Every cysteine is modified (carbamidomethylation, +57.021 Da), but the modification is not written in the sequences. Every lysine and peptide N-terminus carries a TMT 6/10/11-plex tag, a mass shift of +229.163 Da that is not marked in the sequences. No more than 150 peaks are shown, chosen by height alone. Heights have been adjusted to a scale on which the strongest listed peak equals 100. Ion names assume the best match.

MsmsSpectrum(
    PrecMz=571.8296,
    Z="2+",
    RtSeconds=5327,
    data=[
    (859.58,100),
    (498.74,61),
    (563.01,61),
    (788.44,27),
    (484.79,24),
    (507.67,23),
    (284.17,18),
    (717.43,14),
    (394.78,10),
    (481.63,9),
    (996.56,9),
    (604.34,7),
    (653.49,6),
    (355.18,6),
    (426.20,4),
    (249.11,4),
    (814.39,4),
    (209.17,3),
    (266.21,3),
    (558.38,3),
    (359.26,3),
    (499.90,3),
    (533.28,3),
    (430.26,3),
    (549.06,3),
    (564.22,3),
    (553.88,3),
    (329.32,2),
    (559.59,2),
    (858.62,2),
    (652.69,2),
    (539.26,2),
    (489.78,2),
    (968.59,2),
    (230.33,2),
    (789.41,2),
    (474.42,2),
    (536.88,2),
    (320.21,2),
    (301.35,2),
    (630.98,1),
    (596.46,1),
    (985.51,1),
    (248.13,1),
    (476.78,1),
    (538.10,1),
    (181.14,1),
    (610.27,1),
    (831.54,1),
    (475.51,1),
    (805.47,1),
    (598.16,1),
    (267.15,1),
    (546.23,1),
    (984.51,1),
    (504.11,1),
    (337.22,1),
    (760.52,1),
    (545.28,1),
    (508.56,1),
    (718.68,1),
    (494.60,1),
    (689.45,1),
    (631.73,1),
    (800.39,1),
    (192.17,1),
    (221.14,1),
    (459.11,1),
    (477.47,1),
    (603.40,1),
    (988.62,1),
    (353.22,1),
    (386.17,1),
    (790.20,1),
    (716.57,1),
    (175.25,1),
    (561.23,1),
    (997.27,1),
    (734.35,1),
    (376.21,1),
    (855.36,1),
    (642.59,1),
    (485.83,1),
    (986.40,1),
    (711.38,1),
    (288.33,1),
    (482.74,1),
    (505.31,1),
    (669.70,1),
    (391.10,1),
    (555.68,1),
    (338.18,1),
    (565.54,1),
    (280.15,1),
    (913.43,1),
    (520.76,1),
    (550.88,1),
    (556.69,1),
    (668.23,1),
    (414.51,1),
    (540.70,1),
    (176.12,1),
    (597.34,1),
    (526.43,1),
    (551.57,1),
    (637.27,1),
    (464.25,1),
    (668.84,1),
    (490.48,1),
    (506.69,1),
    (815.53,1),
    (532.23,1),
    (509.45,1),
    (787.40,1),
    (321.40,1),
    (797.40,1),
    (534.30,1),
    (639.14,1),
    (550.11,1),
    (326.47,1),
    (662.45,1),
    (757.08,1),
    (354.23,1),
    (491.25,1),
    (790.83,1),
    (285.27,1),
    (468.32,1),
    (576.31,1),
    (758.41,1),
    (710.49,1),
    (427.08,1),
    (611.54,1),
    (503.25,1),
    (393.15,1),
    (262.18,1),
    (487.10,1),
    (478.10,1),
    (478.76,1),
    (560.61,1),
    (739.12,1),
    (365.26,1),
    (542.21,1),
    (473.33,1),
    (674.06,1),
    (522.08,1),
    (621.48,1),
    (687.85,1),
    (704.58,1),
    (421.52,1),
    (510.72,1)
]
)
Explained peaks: [(284.17, "y2"), (355.18, "y3"), (426.20, "y4"), (539.26, "y5"), (814.39, "y8"), (329.32, "b1"), (533.28, "b3"), (604.34, "b4"), (717.43, "b5"), (788.44, "b6"), (859.58, "b7"), (996.56, "b8"), (498.74, "b8^2"), (968.59, "a8"), (563.01, "precursor-18^2"), (427.08, "y4 13C"), (534.30, "b3 13C"), (789.41, "b6 13C"), (815.53, "y8 13C")]
Candidate: VGFALAAHQ - 0.99
Molecular formula: C50[13C]4H84N13[15N]O13; Theoretical neutral mass: 1141.6447 Da; Explained intensity: 63%; Bond coverage: 7 of 8; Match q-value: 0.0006; Organism: Paratrimastix pyriformis; Order not fixed by the main ion series: G2-F3

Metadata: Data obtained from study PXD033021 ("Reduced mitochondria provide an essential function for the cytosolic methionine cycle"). organism=Paratrimastix pyriformis. Recorded for this sample: material: cells; tmt channels: differential centrifugation subcellular fractions (LOPIT). Protease used: trypsin. Fragment spectra were generated by CID and measured on Orbitrap Fusion. Fragment tolerance: 0.5 m/z.